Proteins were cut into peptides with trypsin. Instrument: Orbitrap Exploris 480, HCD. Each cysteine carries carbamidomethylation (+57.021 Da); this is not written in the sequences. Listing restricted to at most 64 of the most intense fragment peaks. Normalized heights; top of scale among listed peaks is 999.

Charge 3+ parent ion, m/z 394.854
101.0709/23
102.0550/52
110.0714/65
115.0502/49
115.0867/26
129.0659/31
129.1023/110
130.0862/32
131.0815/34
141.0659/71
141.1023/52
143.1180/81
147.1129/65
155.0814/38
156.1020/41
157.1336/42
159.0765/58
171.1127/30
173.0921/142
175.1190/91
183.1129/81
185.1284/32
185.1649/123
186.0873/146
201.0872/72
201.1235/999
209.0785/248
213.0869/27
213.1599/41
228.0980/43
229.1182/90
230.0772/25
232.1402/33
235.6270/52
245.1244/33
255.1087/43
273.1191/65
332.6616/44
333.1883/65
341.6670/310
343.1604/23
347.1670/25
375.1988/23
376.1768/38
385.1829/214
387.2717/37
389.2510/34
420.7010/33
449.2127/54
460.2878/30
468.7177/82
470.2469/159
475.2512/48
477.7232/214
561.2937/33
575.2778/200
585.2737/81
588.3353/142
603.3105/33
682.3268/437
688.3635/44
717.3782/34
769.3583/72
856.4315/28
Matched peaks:
mz,ion
175.1190,y1 +R
232.1402,y2 +G
333.1883,y3 +T
470.2469,y4 +H
235.6270,y4²⁺
585.2737,y5 +D
682.3268,y6 +P
341.6670,y6²⁺
769.3583,y7 +S
385.1829,y7²⁺
420.7010,y8²⁺ +A
449.2127,y9²⁺ +G
477.7232,y10²⁺ +G
229.1182,b2 +DL
343.1604,b4 +GG
332.6616,y6-H2O²⁺
376.1768,y7-H2O²⁺
468.7177,y10-H2O²⁺
201.1235,a2
101.0709,internal GA-CO
115.0502,internal GG
129.0659,internal GA
131.0815,internal AS-CO
141.0659,internal AS-H2O
143.1180,internal LG-CO
159.0765,internal AS
171.1127,internal LG
186.0873,internal GGA
213.0869,internal PD
273.1191,internal GGAS
110.0714,imm. H
Sequence: DLGGASPDHTGR (very strong, 99%)
Theoretical neutral mass: 1181.5425 Da | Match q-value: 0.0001 | Observed mass: 1181.540 Da